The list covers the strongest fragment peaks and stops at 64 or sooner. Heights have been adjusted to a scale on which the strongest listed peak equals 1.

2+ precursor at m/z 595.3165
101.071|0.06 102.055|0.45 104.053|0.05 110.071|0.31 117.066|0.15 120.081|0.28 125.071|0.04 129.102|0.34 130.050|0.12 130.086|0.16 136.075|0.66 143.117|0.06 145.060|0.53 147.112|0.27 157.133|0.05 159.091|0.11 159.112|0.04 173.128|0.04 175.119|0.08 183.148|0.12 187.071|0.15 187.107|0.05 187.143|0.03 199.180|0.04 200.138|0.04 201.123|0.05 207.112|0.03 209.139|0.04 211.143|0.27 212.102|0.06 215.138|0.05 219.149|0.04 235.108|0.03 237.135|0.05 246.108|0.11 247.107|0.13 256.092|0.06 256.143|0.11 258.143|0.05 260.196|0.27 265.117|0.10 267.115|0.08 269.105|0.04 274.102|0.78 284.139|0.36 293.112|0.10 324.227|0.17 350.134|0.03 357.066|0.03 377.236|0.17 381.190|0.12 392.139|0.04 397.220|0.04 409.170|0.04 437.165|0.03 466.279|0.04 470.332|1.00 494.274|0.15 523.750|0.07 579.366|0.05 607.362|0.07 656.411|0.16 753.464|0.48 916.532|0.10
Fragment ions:
102.055: immonium E
117.066: a2
129.102: y1-H2O
130.086: y1-NH3
136.075: immonium Y
145.060: b2
147.112: y1
159.091: immonium W
183.148: int PI-CO
187.071: int GE
211.143: int PI
246.108: a3
256.092: b3-H2O
256.143: int PW-CO
260.196: y2
265.117: int EY-CO
274.102: b3
284.139: int PW
293.112: int EY
324.227: int PII
350.134: int GEY
377.236: y6++
381.190: int PWP
397.220: int WPI
409.170: a4
437.165: b4
470.332: y4
494.274: int PWPI
607.362: int PWPII
656.411: y5
753.464: y6
916.532: y7
Possible sequences:
1) SGEYPWPIIK, 0.99
Molecular formula: C58H84N12O15 | Error: +0.5 ppm | From protein: Medium-chain specific acyl-CoA dehydrogenase, mitochondrial (Mcad, Q9VSA3) | Protein positions: 66-75 | Organism: Drosophila melanogaster | Measured neutral mass: 1188.618 Da | Order taken from the database: S1-G2, P7-I8

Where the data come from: Sample origin: Drosophila melanogaster. The enzyme used for digestion was trypsin. The mass spectrometer used was Q Exactive, with HCD as the fragmentation method.